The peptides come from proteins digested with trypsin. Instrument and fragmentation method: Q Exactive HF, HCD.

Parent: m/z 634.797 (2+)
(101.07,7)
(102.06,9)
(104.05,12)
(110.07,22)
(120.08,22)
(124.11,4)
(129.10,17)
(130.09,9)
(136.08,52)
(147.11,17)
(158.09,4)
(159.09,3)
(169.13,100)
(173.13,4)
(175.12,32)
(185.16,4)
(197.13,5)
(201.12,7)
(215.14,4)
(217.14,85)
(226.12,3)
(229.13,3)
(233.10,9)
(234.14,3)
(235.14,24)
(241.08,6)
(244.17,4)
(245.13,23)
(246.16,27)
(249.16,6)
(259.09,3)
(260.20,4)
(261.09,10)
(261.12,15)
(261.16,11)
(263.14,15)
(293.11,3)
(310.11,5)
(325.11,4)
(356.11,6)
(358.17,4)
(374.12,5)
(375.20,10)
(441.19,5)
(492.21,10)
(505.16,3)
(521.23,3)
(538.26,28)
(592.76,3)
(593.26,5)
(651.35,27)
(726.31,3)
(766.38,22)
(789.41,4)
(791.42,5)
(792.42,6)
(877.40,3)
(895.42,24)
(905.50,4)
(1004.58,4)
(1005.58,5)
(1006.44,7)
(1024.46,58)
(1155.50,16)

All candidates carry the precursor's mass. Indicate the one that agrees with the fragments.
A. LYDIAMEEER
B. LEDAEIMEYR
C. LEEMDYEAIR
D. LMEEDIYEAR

D

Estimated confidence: 99%
Ions assigned:
| m/z | ion |
|---|---|
| 217.14 | a2 |
| 1024.46 | y8 |
| 136.08 | immonium Y |
| 175.12 | y1 |
| 538.26 | y4 |
| 246.16 | y2 |
| 651.35 | y5 |
| 895.42 | y7 |
| 245.13 | b2 |
| 766.38 | y6 |
| 1155.50 | y9 |
| 104.05 | immonium M |
| 261.09 | internal ME |
| 375.20 | y3 |
| 233.10 | internal ME-CO |
| 102.06 | immonium E |
| 1006.44 | y8-H2O |
| 356.11 | internal EED-H2O |
| 241.08 | internal EE-H2O |
| 374.12 | internal EED |
| 158.09 | y1-NH3 |
| 259.09 | internal EE |
| 521.23 | y4-NH3 |
| 229.13 | y2-NH3 |
| 877.40 | y7-H2O |
| 293.11 | internal YE |
| 505.16 | internal MEED |